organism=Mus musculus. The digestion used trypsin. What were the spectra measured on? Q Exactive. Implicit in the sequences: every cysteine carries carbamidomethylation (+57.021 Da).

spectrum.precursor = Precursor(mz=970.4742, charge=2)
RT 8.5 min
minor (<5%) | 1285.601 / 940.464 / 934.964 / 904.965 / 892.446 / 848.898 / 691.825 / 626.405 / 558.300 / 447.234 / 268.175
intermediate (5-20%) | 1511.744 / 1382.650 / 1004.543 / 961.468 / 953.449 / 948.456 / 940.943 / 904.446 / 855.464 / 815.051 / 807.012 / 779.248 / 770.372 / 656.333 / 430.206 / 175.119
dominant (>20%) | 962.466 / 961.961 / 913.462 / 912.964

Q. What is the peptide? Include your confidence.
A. DGTRKPVTDAENCHLAR [very high]

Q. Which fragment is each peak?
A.
175.119: y(1)
656.333: y(5)
770.372: y(6)
1285.601: y(11)
1382.650: y(12)
691.825: y(12)++
912.964: y(16)++
430.206: b(4)
558.300: b(5)
855.464: b(8)
904.446: y(16)-NH3++
961.468: p-H2O++
961.961: p-NH3++
913.462: y(16)++ 13C
962.466: p-NH3++ 13C

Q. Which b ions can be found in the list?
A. b4, b5 and b8.

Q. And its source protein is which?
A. Serotransferrin (TF, Q29443, Bos taurus), residues 591 to 607.

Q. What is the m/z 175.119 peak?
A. The peak at m/z 175.119 is assigned to y(1), which represents the last residue (R), charge 1+.

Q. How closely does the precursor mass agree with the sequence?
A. The calculated m/z is 970.4738, so the error is +0.4 ppm.